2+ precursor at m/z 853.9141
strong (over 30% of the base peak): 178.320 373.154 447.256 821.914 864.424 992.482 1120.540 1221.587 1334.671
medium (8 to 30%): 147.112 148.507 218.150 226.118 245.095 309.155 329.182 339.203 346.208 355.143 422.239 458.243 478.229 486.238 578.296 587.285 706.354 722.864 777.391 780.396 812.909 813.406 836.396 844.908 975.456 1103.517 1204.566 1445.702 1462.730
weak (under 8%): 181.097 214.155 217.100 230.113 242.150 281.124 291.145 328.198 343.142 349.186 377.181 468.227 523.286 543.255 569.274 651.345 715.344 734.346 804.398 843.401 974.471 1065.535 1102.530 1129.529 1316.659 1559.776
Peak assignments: {"y1 +K": 147.112, "y2 +A": 218.150, "y3 +Q": 346.208, "y4 +T": 447.256, "y5 +M": 578.296, "y6 +Q": 706.354, "y7 +A": 777.391, "y8 +S": 864.424, "y9 +Q": 992.482, "y10 +Q": 1120.540, "y11 +T": 1221.587, "y12 +L": 1334.671, "y13 +Q": 1462.730, "y14 +P": 1559.776, "y14^2+": 780.396, "b2 +M(ox)P": 245.095, "b3 +Q": 373.154, "b4 +L": 486.238, "b5 +T": 587.285, "b6 +Q": 715.344, "b7 +Q": 843.401, "b10 +SAQ": 1129.529, "y3-H2O": 328.198, "y3-NH3": 329.182, "y9-H2O": 974.471, "y9-NH3": 975.456, "y10-H2O": 1102.530, "y10-NH3": 1103.517, "y11-NH3": 1204.566, "y12-H2O": 1316.659, "y13-NH3": 1445.702, "y13-H2O^2+": 722.864, "b2-CH4SO": 181.097, "b3-CH4SO": 309.155, "b3-H2O": 355.143, "b4-CH4SO": 422.239, "b4-H2O": 468.227, "b5-CH4SO": 523.286, "b5-H2O": 569.274, "b6-CH4SO": 651.345, "b10-CH4SO": 1065.535, "a2": 217.100, "a4": 458.243, "prec-CH4SO^2+": 821.914, "prec-H2O^2+": 844.908, "internal-QL-CO": 214.155, "internal-PQ": 226.118, "internal-TQ": 230.113, "internal-QL": 242.150, "internal-PQL": 339.203}
Sequences that fit:
1. M(ox)PQLTQQSAQMTQAK - 99%
Precursor error: +0.5 ppm | Explained intensity: 86% | Backbone bonds with an ion: 14 of 14 | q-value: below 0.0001 | Residues whose order the peaks leave open: none

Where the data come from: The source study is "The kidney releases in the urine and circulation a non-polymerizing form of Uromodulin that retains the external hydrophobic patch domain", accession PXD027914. Sample details: organism: Homo sapiens; method: Orbitrap Fusion Lumos, trypsin digest, EThcD. Enzyme: trypsin. The technique used to fragment the peptides was HCD.